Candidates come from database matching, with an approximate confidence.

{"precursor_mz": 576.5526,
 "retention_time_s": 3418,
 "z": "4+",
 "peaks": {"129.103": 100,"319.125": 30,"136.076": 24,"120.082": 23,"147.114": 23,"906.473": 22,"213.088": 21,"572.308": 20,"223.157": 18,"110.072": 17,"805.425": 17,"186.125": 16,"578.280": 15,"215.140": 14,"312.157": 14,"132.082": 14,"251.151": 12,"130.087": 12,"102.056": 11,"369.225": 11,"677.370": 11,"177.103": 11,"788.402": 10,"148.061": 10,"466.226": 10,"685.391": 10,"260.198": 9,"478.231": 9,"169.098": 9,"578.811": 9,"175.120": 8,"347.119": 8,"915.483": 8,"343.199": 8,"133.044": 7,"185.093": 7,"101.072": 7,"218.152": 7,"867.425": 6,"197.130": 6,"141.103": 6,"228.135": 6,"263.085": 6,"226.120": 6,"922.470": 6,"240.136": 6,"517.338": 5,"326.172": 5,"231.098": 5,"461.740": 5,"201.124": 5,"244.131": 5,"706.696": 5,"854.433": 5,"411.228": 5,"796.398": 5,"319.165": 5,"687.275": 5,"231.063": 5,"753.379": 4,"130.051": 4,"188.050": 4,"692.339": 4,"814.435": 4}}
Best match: GKPDVVVEKDEEIEKFNEAK
Est. probability: 60%
Lower-ranked matches: none of these [40%]
Peak identities: y(1) at 147.114 | y(2) at 218.152 | y(14)++ at 854.433 | y(18)+++ at 706.696 | b(2) at 186.125 | y(1)-H2O at 129.103 | y(1)-NH3 at 130.087 | y(2)-NH3 at 201.124 | b(2)-NH3 at 169.098 | b(5)-H2O++ at 240.136 | Imm-E at 102.056 | Imm-F at 120.082

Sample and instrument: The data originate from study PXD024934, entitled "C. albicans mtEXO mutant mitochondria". The material is from Candida albicans. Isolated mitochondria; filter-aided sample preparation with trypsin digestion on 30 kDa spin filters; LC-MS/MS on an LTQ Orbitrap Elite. Sample details: material: isolated mitochondria; extract: FASP trypsin digest. Digestion enzyme: trypsin. The spectra come from LTQ Orbitrap Elite, and fragmentation was by HCD.